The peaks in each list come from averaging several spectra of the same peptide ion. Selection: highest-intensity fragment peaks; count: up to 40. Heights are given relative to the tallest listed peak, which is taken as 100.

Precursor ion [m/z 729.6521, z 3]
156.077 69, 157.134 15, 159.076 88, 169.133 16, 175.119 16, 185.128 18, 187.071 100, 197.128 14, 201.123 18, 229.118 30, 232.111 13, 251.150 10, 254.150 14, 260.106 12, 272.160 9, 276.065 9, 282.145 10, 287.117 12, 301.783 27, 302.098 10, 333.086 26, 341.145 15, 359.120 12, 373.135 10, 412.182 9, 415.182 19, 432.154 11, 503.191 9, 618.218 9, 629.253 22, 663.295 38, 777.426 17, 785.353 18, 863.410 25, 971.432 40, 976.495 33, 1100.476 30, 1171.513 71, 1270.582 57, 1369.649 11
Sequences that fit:
- DALDAGDC(+57.02)VVAEWRPMNMH (confidence 0.99)
PTMs: carbamidomethylation on C8
Elemental formula: C91H139N27O30S3
Bonds covered: 11 of 18
Source protein: 2-oxoglutarate dehydrogenase E1 component (sucA, P0AFG3)
Position in protein: 511-529
Stretches of unproven order: D1-A2, L3-D4, A5-C8, P15-N17
Identified fragments: {"y1": 156.08, "y2": 287.12, "y5": 629.25, "y6": 785.35, "y7": 971.43, "y8": 1100.48, "y9": 1171.51, "y10": 1270.58, "y11": 1369.65, "b2": 187.07, "b4": 415.18, "b3-H2O": 282.15, "a2": 159.08, "a3": 272.16, "AL-CO internal": 157.13, "AL internal": 185.13, "LD-CO internal": 201.12, "LD internal": 229.12, "C(+57.02)V-CO internal": 232.11, "C(+57.02)V internal": 260.11, "DC(+57.02) internal": 276.07, "GDC(+57.02) internal": 333.09, "DAGD internal": 359.12, "GDC(+57.02)V internal": 432.15}

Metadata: The specimen is from Escherichia coli. Fragmentation type: HCD.